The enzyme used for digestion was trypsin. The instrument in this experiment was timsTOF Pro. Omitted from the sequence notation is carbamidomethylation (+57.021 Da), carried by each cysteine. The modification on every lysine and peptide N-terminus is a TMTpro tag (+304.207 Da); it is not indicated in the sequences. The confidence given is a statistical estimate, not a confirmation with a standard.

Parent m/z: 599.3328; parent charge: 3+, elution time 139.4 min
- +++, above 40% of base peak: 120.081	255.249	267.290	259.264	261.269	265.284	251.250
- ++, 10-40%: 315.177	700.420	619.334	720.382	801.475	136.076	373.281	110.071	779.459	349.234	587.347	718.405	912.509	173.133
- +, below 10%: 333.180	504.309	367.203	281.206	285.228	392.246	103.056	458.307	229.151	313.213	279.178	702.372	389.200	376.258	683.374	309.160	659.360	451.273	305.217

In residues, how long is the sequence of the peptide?
The peptide has 13 residues.

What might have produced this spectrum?
AQDTFQTIEGIIR (secure)

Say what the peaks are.
120.081 is Imm-F, 458.307 is y4+, 504.309 is b2+, 587.347 is y5+, 619.334 is b3+, 702.372 is b4-H2O+, 720.382 is b4+, 801.475 is y7+, 912.509 is y8-NH3+

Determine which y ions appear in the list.
y4, y5 and y7.

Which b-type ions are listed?
b2, b3 and b4.